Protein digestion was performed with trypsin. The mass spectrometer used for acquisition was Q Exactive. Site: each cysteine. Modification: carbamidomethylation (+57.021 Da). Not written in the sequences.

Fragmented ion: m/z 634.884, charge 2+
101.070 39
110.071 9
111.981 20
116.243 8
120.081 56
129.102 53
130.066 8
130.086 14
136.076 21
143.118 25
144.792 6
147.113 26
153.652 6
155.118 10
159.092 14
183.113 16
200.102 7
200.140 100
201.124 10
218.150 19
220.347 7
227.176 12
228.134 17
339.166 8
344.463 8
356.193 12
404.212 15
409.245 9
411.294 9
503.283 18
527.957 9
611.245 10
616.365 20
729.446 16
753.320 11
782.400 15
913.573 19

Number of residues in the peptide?
The peptide has 12 residues.

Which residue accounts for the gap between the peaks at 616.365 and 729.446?
Subtraction gives 113.081, which matches the residue mass of leucine or isoleucine (L/I) (113.084).

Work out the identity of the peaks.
{"147.11": "y1 +K", "218.15": "y2 +A", "404.21": "y4 +AD", "503.28": "y5 +V", "616.37": "y6 +L", "729.45": "y7 +L", "913.57": "y9 +AL", "228.13": "b2 +NL", "356.19": "b3 +Q", "129.10": "y1-H2O", "130.09": "y1-NH3", "201.12": "y2-NH3", "339.17": "b3-NH3", "200.14": "a2", "200.10": "int. QA", "227.18": "int. LL", "411.29": "int. ALLL", "101.07": "Q immonium"}

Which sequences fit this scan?
NLQALLLVADAK
Assignment confidence: 99%

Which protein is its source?
ATP-dependent protease subunit HslV (hslV, S6A4N5, Treponema pedis), residues 97 to 108.

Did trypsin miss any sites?
No missed cleavages.

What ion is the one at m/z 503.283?
m/z 503.283 is y5: the last 5 residues (VADAK), charge 1+.

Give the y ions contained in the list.
y1, y2, y4, y5, y6, y7 and y9.